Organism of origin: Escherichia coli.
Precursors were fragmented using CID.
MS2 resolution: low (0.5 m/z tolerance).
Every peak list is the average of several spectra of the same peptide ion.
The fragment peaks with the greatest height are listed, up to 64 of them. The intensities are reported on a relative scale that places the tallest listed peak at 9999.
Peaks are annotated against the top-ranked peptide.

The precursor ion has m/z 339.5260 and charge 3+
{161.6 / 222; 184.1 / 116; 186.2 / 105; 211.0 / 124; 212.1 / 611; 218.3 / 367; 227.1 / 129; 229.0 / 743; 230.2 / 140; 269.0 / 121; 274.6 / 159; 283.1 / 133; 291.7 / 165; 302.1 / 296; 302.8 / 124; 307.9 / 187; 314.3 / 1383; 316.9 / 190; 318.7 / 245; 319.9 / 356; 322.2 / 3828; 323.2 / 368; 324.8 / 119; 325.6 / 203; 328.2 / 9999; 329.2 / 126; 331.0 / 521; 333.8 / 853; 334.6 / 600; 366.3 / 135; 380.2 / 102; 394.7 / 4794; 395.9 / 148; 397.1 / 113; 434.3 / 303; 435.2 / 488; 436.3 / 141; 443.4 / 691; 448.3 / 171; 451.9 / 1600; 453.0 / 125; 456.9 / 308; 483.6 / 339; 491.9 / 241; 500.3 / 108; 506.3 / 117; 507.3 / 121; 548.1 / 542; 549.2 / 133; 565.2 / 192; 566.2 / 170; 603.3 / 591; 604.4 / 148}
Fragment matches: 394.7 y7++, 322.2 y2+, 451.9 y8++, 333.8 precursor-H2O+++, 229.0 b2+, 212.1 b2-NH3+, 603.3 y5+, 435.2 y3+, 302.1 y5++, 161.6 y2++, 604.4 y5+ 13C, 436.3 y3+ 13C
Putative peptide: NNGKPALFR
Estimated probability: 99%
PTMs: none
Chemical formula: C45H73N15O12
Monoisotopic mass: 1015.5563 Da
Explained intensity: 42%
Protein match: FKBP-type 16 kDa peptidyl-prolyl cis-trans isomerase (fkpB, P0AEM0)
Taxon: Escherichia coli
Order not fixed by the main ion series: G3-K4, P5-A6, F8-R9